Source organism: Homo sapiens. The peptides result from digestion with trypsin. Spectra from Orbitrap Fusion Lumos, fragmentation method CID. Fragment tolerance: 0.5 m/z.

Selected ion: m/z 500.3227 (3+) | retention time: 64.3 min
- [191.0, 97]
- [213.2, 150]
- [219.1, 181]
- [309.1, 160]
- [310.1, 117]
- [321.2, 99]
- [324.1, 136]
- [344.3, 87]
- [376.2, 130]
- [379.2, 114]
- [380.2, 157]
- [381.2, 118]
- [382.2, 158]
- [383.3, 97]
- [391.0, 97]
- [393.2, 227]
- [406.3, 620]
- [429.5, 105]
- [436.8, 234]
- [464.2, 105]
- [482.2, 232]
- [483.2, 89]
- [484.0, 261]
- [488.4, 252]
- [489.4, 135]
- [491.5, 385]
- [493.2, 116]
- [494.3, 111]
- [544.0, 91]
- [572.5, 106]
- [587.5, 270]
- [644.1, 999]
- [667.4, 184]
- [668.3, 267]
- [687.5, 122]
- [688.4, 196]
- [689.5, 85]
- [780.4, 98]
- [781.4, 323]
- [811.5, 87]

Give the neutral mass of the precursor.
The expression (m/z − 1.00728) × 3 evaluates to 1497.946 Da.

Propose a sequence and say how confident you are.
LVLSTLSGRPVK[TMT6plex]
Assignment confidence: very strong

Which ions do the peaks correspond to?
y1 376.2; y3 572.5; y6^2+ 436.8; y7^2+ 493.2; y8^2+ 544.0; y9^2+ 587.5; y10^2+ 644.1; b2 213.2; b9^2+ 464.2

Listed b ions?
b2 and b9.

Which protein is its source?
RNA 3'-terminal phosphate cyclase-like protein (RCL1, Q9Y2P8), residues 20 to 31.

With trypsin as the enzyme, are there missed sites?
None.